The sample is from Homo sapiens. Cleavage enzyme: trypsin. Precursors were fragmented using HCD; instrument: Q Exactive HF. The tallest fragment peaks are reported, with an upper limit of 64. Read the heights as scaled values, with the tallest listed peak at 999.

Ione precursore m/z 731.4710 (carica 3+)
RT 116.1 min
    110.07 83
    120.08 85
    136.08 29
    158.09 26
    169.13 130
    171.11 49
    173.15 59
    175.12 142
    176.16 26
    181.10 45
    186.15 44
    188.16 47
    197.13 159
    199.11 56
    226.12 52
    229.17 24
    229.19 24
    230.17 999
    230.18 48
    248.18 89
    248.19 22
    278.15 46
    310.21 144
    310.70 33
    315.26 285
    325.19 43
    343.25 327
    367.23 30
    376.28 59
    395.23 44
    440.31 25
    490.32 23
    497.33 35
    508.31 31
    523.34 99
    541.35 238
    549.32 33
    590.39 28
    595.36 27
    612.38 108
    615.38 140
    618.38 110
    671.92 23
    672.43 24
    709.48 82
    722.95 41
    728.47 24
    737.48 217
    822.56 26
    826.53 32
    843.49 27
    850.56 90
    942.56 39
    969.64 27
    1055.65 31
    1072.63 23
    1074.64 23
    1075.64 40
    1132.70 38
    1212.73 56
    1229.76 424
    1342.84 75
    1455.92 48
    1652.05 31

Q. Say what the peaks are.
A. 175.12 = y1 +R, 612.38 = y5, 969.64 = y6 +K[TMT6plex], 1132.70 = y7 +Y, 1229.76 = y8 +P, 615.38 = y8++, 1342.84 = y9 +L, 671.92 = y9++, 1455.92 = y10 +L, 728.47 = y10++, 1652.05 = y12 +PV, 826.53 = y12++, 343.25 = b1 +[TMT6plex]-L, 440.31 = b2 +P, 541.35 = b3 +T, 737.48 = b5 +PV, 850.56 = b6 +L, 158.09 = y1-NH3, 595.36 = y5-NH3, 1212.73 = y8-NH3, 523.34 = b3-H2O, 315.26 = a1, 709.48 = a5, 822.56 = a6, 169.13 = int PV-CO, 171.11 = int PT-CO, 181.10 = int PT-H2O, 197.13 = int PV, 199.11 = int PT, 226.12 = int PQ, 310.21 = int PVL, 325.19 = int PQV, 395.23 = int PTPV, 508.31 = int PTPVL, 618.38 = int PYK[TMT6plex], 843.49 = int PYK[TMT6plex]PQ, 942.56 = int PYK[TMT6plex]PQV, 136.08 = imm(Y), 230.17 = whole tag, 672.43 = y9++ isotope

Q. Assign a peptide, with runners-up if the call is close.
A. [TMT6plex]-LPTPVLLPYK[TMT6plex]PQVIR (confident)

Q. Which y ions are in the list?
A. y1, y5, y6, y7, y8, y9, y10 and y12.